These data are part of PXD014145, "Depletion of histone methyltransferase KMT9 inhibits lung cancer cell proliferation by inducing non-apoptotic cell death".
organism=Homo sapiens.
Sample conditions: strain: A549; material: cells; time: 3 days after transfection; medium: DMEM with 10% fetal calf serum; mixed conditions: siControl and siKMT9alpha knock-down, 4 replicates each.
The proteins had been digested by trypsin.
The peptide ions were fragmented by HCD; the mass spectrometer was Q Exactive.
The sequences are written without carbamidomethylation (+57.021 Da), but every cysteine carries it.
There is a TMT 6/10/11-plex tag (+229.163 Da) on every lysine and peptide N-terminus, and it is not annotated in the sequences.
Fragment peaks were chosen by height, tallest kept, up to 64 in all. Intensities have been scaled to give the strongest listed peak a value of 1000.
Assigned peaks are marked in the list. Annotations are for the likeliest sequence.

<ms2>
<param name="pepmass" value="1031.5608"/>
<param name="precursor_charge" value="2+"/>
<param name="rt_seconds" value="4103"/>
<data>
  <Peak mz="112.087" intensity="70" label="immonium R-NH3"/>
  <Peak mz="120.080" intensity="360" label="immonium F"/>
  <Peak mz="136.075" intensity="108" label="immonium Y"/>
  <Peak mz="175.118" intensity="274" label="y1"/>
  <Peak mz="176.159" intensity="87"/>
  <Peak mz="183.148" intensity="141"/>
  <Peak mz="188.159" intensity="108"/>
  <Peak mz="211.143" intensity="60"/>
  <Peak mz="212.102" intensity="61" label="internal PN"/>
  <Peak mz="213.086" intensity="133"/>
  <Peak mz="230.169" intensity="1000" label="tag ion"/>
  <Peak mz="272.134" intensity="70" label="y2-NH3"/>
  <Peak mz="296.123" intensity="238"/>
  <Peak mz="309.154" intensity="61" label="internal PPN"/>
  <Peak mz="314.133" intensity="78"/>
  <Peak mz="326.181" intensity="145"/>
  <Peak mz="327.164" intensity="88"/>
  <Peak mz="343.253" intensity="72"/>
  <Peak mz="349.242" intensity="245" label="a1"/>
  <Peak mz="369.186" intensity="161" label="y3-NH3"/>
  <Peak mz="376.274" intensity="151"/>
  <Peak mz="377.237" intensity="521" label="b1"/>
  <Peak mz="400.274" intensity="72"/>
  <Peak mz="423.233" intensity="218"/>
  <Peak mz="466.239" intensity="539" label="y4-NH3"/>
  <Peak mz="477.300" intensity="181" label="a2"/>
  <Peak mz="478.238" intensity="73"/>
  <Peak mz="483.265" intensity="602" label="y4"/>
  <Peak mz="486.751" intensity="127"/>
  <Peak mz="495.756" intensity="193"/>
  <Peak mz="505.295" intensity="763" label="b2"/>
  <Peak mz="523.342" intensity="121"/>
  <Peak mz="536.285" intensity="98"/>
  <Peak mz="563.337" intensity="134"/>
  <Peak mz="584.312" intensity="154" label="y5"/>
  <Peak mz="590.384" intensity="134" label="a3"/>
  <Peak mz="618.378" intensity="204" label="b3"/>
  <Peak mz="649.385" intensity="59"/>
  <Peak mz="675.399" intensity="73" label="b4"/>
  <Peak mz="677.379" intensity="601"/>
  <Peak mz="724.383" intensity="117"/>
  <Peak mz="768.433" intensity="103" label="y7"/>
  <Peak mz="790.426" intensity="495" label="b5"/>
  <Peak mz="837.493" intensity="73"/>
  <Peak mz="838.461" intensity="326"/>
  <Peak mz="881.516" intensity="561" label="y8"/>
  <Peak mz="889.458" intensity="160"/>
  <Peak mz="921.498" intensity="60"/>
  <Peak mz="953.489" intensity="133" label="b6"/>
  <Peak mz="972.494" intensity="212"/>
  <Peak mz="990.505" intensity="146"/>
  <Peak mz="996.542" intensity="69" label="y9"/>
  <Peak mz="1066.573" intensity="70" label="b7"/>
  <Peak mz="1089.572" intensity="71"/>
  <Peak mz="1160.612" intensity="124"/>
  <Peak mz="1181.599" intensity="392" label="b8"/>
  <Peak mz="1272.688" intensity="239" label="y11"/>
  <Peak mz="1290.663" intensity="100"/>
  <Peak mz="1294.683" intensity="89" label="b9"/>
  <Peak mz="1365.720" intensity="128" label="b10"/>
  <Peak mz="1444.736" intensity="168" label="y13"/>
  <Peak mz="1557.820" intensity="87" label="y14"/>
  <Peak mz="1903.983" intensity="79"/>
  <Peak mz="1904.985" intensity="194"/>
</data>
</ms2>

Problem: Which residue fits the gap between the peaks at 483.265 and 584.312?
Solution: Subtraction gives 101.047, which matches the residue mass of threonine (T) (101.048).

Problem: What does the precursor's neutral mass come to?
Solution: (m/z − 1.00728) × 2 = 2061.107 Da.

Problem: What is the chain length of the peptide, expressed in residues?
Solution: The peptide is 16 residues long.

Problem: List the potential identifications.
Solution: FQIGDYLDIAITPPNR (confidence 99%)

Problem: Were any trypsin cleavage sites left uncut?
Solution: No, none.

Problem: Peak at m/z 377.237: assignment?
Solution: Peak m/z 377.237 -> b1: the first residue (F), charge 1+.